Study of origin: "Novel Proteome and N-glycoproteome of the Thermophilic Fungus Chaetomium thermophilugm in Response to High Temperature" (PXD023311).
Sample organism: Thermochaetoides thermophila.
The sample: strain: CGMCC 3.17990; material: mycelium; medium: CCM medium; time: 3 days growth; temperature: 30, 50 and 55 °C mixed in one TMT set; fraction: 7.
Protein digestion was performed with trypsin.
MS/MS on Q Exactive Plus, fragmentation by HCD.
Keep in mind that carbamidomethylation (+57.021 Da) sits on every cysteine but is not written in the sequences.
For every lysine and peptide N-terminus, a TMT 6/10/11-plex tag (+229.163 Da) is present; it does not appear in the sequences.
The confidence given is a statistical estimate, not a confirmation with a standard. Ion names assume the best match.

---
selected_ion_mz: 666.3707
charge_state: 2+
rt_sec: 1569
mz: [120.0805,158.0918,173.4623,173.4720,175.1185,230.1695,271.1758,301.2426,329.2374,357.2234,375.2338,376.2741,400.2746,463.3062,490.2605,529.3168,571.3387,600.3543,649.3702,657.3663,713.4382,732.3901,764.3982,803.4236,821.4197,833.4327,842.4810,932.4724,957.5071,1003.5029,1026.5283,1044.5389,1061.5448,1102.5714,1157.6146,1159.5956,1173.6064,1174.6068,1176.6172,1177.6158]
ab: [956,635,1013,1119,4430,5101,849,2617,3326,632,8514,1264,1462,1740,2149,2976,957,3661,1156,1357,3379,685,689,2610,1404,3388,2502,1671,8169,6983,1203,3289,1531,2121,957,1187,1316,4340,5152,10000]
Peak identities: 175.1185 [y1], 375.2338 [y3], 490.2605 [y4], 732.3901 [y6], 803.4236 [y7], 932.4724 [y8], 1003.5029 [y9], 329.2374 [b1], 400.2746 [b2], 529.3168 [b3], 600.3543 [b4], 713.4382 [b5], 842.4810 [b6], 957.5071 [b7], 1044.5389 [b8], 1157.6146 [b9], 158.0918 [y1-NH3], 271.1758 [y2-NH3], 357.2234 [y3-H2O], 1026.5283 [b8-H2O], 301.2426 [a1], 657.3663 [p-H2O++], 230.1695 [whole tag]
Peptide call: VAEALEDSLR - 0.99
Modifications: only the fixed ones; Elemental formula: C54[13C]4H99N14[15N]O20; Theoretical neutral mass: 1330.7295 Da; Mass error: -2.0 ppm; Intensity explained: 64%; Cleavages seen: 9 of 9; Protein's organism: Chaetomium thermophilum; Observed mass: 1330.727 Da